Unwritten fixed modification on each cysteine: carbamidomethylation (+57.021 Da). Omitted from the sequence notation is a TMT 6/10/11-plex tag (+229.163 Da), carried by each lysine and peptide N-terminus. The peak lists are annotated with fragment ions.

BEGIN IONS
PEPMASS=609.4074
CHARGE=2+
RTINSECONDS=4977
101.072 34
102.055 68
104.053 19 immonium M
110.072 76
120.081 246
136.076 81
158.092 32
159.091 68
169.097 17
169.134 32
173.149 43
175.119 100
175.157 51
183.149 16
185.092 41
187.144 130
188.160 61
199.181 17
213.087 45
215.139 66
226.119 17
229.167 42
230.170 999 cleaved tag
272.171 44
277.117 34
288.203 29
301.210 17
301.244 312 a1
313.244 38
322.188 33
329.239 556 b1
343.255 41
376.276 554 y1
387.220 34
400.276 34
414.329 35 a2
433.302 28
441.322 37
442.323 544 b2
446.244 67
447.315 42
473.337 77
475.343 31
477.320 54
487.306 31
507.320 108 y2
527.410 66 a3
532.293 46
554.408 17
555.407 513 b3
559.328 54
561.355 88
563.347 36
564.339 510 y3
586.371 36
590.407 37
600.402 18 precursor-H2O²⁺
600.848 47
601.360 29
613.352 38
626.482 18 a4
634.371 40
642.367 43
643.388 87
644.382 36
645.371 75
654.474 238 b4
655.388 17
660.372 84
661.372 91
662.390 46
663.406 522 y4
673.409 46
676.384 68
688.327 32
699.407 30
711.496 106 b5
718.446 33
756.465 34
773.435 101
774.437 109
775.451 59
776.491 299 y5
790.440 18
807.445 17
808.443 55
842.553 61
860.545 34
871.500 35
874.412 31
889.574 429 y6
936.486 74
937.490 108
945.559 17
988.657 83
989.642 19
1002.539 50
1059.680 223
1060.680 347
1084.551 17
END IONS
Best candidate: VLIVGMK - near certain
PTMs: only the fixed ones
Mass error: +1.6 ppm
Explained intensity: 56%
Cleavages seen: 6 of 6
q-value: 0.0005
Source protein: SUMO-activating enzyme subunit 1 (Sae1, Q9R1T2)
Protein's organism: Mus musculus
Order taken from the database: none

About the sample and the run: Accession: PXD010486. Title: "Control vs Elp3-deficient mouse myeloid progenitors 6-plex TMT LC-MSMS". Source organism: Mus musculus. The sample: material: bone marrow myeloid progenitor cells (Lineage- Sca1- Kit+); genotypes mixed: control (Elp3 floxed) and Elp3-deficient (Elp3 floxed vav-iCre), 3 each. Proteolysis: trypsin. Spectrometer: Q Exactive.